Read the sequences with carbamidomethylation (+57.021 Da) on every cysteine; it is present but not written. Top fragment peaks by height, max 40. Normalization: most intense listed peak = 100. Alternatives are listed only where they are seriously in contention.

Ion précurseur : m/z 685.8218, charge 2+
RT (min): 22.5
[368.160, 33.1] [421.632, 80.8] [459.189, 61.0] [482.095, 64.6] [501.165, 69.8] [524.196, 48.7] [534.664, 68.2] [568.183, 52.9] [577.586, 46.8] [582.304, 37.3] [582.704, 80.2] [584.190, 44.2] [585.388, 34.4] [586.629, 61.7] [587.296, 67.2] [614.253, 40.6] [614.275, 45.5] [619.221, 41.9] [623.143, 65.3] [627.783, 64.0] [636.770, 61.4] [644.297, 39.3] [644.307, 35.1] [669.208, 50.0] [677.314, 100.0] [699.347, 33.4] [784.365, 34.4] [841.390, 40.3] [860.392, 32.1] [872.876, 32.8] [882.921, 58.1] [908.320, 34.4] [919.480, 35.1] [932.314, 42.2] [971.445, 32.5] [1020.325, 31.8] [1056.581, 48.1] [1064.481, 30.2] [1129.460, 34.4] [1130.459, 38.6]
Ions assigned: y6 = 644.30, y9 = 1129.46, b4 = 614.25, b6 = 784.37, b7 = 841.39, parent-NH3++ = 677.31, y9 M+1 = 1130.46
Call: KLY[Phospho]ELGGEPER
P(correct): 0.65
Measured neutral mass: 1369.629 Da

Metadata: Organism of origin: Homo sapiens. Protease for the digest: trypsin.